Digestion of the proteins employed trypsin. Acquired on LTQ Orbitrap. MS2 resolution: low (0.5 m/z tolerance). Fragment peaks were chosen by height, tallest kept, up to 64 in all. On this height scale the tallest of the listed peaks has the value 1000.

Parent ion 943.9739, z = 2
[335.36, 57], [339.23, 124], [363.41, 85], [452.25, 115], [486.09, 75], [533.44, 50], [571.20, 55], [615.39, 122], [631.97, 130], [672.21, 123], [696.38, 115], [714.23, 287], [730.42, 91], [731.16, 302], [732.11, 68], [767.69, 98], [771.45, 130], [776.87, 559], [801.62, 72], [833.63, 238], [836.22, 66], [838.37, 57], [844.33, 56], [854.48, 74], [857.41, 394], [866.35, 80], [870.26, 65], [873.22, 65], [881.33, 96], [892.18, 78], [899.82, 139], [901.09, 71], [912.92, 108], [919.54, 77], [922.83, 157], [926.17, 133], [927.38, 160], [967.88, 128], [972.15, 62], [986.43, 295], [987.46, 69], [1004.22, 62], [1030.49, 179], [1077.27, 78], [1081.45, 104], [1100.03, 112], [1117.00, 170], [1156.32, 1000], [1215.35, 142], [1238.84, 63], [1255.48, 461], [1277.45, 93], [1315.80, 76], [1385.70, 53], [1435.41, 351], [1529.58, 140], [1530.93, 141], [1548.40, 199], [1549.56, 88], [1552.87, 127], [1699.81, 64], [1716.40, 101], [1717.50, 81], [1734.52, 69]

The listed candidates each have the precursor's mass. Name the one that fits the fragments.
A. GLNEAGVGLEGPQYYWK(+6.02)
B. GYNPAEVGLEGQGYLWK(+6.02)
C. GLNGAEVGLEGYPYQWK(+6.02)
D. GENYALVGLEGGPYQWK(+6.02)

Answer: B
Matched fragment ions of the b and y series: 6 for A, 21 for B, 5 for C and 5 for D.

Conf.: almost certain, 99%
Fragment assignments: y2 at 339.23, y3 at 452.25, y4 at 615.39, y5 at 672.21, y7 at 857.41, y8 at 986.43, y10 at 1156.32, y11 at 1255.48, y14 at 1552.87, y14++ at 776.87, y15++ at 833.63, b6 at 631.97, b7 at 731.16, b9 at 901.09, b10 at 1030.49, b12 at 1215.35, b14 at 1435.41, b15 at 1548.40, b16 at 1734.52, y9-H2O at 1081.45, y14-H2O++ at 767.69, b5-NH3 at 486.09, b7-NH3 at 714.23, a9 at 873.22, b7 isotope at 732.11, y8 isotope at 987.46, b15 isotope at 1549.56